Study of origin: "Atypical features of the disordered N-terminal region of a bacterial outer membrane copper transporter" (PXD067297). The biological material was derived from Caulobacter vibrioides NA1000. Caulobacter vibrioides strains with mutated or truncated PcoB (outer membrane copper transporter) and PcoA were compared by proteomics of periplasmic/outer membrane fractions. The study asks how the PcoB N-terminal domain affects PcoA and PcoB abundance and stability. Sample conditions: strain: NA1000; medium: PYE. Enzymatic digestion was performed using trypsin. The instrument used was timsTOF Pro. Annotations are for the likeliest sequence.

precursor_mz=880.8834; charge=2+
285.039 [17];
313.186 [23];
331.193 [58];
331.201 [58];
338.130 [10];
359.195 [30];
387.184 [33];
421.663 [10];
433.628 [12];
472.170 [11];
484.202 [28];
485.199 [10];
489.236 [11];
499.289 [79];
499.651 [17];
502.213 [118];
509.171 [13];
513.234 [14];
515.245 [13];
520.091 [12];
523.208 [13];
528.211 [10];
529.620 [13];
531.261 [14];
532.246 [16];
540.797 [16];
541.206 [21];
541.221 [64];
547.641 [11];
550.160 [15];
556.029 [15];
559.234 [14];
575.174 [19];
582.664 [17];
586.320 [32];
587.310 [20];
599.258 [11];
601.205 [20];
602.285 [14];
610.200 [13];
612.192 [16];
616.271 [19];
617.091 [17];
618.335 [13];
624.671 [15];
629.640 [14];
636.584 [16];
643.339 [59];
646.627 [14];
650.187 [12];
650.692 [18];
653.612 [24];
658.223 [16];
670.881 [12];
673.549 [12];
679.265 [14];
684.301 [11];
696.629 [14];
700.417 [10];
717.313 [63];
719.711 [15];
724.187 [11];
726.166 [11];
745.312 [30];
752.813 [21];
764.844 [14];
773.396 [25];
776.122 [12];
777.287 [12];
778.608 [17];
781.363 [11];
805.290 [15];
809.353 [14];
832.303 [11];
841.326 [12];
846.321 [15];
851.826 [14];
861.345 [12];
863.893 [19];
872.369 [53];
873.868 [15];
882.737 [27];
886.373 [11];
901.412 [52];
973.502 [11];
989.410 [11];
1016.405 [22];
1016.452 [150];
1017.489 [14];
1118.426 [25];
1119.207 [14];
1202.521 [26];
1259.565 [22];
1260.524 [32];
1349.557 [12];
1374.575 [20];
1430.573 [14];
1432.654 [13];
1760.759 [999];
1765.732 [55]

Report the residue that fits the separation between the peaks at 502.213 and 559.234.
The residue matching the gap of 57.021 is glycine (G), residue mass 57.021.

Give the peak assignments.
* 1760.759 = parent+
* 1016.452 = y10+
* 502.213 = b5+
* 499.289 = y5+
* 541.221 = b6-H2O+
* 643.339 = y7+
* 331.201 = y3+
* 872.369 = parent-NH3++
* 901.412 = y9+
* 387.184 = b4+
* 586.320 = y6+
* 745.312 = b7+
* 484.202 = b5-H2O+
* 1202.521 = y11+
* 1118.426 = b10+
* 313.186 = y3-H2O+
* 1259.565 = y12+
* 1374.575 = y13+
* 1430.573 = b14+
* 559.234 = b6+

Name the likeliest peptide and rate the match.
{"SGLEDGWDEEGSPAPSK": 0.99}

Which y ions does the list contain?
y3, y5, y6, y7, y9, y10, y11, y12 and y13.